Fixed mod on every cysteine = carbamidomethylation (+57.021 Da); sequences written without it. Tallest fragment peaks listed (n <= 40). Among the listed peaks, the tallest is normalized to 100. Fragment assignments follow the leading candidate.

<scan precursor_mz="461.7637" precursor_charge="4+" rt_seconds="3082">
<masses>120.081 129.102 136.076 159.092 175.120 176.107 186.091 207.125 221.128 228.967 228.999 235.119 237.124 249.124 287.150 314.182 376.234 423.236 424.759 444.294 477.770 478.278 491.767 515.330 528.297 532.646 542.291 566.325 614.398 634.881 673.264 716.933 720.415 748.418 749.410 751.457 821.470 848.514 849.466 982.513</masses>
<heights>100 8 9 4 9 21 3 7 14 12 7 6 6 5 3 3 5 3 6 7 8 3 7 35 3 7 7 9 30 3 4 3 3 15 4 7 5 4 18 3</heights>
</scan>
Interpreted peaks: 175.120 y1, 444.294 y4, 515.330 y5, 614.398 y6, 751.457 y7, 376.234 y7++, 848.514 y8, 424.759 y8++, 716.933 y13++, 532.646 y14+++, 566.325 y15+++, 249.124 b2, 314.182 y3-NH3, 634.881 y12-NH3++, 748.418 b13-H2O++, 221.128 a2, 207.125 PH-CO internal, 235.119 PH internal, 120.081 immonium F, 136.076 immonium Y
Peptide: FTYFRPALPHVAIGVR (99%)
Chemical formula: C89H134N24O19 | Error: -0.0 ppm | Share of listed intensity explained: 68% | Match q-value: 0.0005

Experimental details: Experimental condition: organism: Metallosphaera javensis; material: whole cells; treatment: none (host monoculture). The protein sample was treated with trypsin for digestion. Fragment spectra were generated by HCD and measured on Orbitrap Exploris 480.